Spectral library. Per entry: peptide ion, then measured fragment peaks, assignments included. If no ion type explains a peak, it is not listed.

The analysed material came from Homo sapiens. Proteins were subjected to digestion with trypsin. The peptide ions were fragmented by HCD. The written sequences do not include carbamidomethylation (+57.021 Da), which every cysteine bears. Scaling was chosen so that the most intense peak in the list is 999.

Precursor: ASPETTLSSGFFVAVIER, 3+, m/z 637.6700
120.081 ... 999 (immonium F)
159.076 ... 49 (b2)
171.113 ... 41 (internal VA)
173.128 ... 115 (internal LS-CO)
175.119 ... 117 (y1)
201.124 ... 42 (internal LS)
219.149 ... 66 (internal FV-CO)
243.134 ... 35 (internal IE)
247.144 ... 35 (internal FV)
304.160 ... 36 (y2)
310.139 ... 33 (internal PET-H2O)
328.150 ... 35 (internal PET)
417.246 ... 67 (y3)
516.313 ... 150 (y4)
587.265 ... 40 (b6)
587.351 ... 544 (y5)
686.426 ... 203 (y6)
769.366 ... 47 (b8-H2O)
833.483 ... 153 (y7)
980.552 ... 36 (y8)
1060.485 ... 40 (b11-H2O)
Estimated confidence: almost certain